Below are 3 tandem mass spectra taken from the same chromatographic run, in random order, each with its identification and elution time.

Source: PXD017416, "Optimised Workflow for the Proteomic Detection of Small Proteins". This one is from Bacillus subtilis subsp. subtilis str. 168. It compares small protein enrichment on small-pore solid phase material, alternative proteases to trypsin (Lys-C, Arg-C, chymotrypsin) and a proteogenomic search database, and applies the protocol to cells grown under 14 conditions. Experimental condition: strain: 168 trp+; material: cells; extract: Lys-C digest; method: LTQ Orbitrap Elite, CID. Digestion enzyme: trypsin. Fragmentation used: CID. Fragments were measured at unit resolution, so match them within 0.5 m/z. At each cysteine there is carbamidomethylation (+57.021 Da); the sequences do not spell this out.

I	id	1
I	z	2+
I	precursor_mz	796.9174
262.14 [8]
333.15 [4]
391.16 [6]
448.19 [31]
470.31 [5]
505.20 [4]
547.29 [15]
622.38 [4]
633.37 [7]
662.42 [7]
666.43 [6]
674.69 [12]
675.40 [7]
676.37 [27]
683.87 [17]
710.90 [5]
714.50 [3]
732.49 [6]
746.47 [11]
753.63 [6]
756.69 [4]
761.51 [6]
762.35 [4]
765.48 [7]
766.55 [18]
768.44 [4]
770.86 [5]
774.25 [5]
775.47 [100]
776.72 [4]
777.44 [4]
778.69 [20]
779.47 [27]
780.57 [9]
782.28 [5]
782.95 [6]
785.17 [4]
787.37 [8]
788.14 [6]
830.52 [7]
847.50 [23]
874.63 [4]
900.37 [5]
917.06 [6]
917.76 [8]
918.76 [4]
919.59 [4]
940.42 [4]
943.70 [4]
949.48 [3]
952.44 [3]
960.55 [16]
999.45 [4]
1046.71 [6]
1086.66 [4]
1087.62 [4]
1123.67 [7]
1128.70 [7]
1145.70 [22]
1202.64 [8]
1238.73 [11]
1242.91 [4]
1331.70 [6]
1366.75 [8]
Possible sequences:
#1 LIQDYLK(carb)EVGESR | 0.90
Peak labels:
262.14	y2
391.16	y3
448.19	y4
547.29	y5
676.37	y6
847.50	y7
960.55	y8
1123.67	y9
1238.73	y10
1366.75	y11
683.87	y11++
470.31	b4
633.37	b5
746.47	b6
1046.71	b8
1145.70	b9
1202.64	b10
1331.70	b11
830.52	y7-NH3
1128.70	b9-NH3
Elution time: 101.9 minutes

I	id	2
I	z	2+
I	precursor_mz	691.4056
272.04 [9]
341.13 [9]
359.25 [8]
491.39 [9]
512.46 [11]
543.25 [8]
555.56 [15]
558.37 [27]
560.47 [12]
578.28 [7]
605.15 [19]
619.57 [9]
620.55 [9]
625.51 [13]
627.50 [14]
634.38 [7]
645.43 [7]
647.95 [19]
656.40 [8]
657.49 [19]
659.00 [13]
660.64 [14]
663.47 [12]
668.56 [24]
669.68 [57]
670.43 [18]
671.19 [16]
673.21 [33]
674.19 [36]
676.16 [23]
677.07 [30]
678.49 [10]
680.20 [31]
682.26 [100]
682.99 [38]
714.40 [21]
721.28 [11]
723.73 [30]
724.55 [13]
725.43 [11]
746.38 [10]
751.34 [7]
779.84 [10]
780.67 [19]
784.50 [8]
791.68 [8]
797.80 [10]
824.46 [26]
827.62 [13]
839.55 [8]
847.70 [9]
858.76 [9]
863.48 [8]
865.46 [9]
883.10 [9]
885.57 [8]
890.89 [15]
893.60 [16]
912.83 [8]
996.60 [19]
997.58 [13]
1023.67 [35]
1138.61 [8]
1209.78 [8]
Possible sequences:
#1 (carb)-TTLPVIGVPVQSK | 0.85
Peak labels:
558.37	y5
657.49	y6
714.40	y7
827.62	y8
1023.67	y10
512.46	y10++
619.57	y12++
359.25	b3
555.56	b5
668.56	b6
824.46	b8
341.13	b3-H2O
682.26	precursor-H2O++
Elution time: 117.2 minutes

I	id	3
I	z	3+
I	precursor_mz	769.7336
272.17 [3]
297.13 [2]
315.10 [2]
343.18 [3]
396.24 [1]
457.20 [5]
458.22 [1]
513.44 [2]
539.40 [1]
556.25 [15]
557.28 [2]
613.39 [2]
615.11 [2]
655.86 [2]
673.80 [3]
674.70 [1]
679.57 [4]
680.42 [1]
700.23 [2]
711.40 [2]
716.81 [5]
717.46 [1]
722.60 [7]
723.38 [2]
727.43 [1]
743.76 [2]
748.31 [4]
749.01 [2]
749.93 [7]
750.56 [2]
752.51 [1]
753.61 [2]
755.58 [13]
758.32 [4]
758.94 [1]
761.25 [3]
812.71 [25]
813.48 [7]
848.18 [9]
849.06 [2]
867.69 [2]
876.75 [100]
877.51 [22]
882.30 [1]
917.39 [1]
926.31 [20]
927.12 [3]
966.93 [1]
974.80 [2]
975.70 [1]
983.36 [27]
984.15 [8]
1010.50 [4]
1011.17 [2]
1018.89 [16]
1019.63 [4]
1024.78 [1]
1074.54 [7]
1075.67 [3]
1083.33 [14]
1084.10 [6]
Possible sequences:
#1 (carb)-VEANVGAPQVAYRETFRTGAK | 0.85
Peak labels:
615.11	y10++
812.71	y14++
848.18	y15++
876.75	y16++
926.31	y17++
983.36	y18++
1018.89	y19++
1083.33	y20++
272.17	b2
343.18	b3
457.20	b4
556.25	b5
613.39	b6
315.10	a3
755.58	b14-H2O++ or y13-NH3++
458.22	b4 M+1
557.28	b5 M+1
Elution time: 73.6 minutes